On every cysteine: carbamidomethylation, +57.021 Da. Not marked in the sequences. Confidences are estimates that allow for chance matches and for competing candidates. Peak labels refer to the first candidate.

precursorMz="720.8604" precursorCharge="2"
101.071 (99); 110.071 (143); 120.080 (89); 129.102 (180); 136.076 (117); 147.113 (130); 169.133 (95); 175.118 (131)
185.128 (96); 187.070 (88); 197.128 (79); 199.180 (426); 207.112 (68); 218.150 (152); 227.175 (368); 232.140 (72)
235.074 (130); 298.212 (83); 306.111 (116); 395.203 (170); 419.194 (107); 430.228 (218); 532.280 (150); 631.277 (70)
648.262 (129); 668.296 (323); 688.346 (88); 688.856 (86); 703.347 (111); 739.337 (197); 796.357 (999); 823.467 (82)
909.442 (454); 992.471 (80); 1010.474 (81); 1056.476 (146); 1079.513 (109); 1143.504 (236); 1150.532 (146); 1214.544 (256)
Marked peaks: {"y8": 796.357, "y9": 909.442, "a2": 199.180, "b2": 227.175, "y6": 668.296, "y12": 1214.544, "y11": 1143.504, "y7": 739.337, "y3": 395.203, "b5": 532.280, "y10": 1056.476, "y1": 175.118, "internal-SM(+15.99)": 235.074, "Imm-Y": 136.076, "internal-ASM(+15.99)": 306.111, "y11-CH4SO": 1079.513, "internal-LASM(+15.99)": 419.194, "internal-LA": 185.128, "parent-CH4SO^2+": 688.856, "b3": 298.212, "y2": 232.140}
Shortlist:
1. LLASM(+15.99)IGAGTDYGR: 0.99
Modified residues: oxidation on M5
Calculated mass: 1439.7079 Da
Error: -1.1 ppm
Cleavages seen: 10 of 13
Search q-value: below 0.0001
Order not fixed by the main ion series: G9-D11

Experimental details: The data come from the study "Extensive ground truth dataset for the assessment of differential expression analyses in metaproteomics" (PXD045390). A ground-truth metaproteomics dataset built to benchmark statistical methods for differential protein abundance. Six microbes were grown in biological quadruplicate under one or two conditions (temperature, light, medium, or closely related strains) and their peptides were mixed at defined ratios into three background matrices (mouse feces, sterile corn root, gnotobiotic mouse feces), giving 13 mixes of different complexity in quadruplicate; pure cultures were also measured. The proteins underwent trypsin digestion. The spectra come from Orbitrap Exploris 480, and fragmentation was by HCD.